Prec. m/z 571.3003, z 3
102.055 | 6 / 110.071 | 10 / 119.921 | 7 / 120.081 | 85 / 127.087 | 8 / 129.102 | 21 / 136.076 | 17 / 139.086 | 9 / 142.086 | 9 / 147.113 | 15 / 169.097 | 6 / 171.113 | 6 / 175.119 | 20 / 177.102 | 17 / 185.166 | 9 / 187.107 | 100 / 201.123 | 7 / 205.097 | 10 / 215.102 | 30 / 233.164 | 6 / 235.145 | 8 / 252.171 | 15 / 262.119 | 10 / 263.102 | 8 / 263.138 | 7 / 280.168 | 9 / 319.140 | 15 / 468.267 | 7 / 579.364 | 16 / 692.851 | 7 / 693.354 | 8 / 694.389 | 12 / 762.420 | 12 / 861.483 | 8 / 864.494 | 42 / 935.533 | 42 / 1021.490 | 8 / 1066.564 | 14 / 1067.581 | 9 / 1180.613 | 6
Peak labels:
175.12: y1
579.36: y4
694.39: y5
864.49: y7
935.53: y8
468.27: y8++
1066.56: y9
1180.61: y10
692.85: y12++
215.10: b2
187.11: a2
171.11: IG internal
177.10: GF-CO internal
205.10: GF internal
262.12: FN internal
319.14: GFN internal
120.08: imm. F
136.08: imm. Y
693.35: y12++ M+1
Putative peptide: DVIGFNMAGLDYLKR
P(correct): 99%
Molecular formula: C77H122N20O22S; Precursor error: +1.6 ppm; Bonds covered: 9 of 14; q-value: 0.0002; Source protein: WD repeat-containing protein 3 (WDR3, Q9UNX4); Position in protein: 893-907; Taxon: Homo sapiens; Neutral mass: 1710.879 Da; Residues whose order the peaks leave open: D1-V2, G4-F5, G9-L10, Y12-K14

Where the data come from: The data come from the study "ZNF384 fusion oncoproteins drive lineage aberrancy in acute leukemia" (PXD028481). Source species: Homo sapiens. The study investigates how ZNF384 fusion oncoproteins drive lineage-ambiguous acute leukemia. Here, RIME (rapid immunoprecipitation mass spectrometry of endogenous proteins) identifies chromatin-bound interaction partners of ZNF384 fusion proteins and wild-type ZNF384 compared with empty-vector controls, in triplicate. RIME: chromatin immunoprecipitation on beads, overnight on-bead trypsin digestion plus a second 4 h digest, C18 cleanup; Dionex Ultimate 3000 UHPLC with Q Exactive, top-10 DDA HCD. Sample conditions: extract: RIME chromatin immunoprecipitation. The peptides come from proteins digested with trypsin. Instrument: Q Exactive; fragmentation: HCD.